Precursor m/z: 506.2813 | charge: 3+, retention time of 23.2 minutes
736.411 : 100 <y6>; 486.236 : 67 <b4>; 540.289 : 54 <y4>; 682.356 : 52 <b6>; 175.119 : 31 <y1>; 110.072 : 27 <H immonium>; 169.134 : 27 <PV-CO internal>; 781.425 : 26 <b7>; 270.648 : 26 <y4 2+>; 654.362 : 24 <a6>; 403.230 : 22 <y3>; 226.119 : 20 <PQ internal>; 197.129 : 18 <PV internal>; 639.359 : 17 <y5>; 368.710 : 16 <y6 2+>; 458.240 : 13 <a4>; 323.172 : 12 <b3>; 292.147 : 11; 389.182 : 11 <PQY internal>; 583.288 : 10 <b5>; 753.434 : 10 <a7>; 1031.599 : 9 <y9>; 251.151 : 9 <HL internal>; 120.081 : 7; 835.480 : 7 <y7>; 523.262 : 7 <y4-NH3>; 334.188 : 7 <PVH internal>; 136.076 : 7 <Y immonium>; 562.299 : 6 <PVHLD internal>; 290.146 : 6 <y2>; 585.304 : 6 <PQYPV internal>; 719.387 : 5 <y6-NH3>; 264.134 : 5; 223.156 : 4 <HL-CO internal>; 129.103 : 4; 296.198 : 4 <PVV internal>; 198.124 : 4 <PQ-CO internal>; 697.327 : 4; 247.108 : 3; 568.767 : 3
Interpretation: PPQYPVVPVHLDR, 99%
Modifications: none | Elemental formula: C71H109N19O18 | Monoisotopic mass: 1515.8198 Da | Explained intensity: 95% | Protein's organism: Homo sapiens | Neutral mass: 1515.822 Da | Cleavage: one end was not made by the enzyme | Stretches of unproven order: P1-Q3

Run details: Taxon: Homo sapiens. The sample: material: sputum. The proteins had been digested by trypsin. Measurements were performed with Q Exactive HF as the instrument.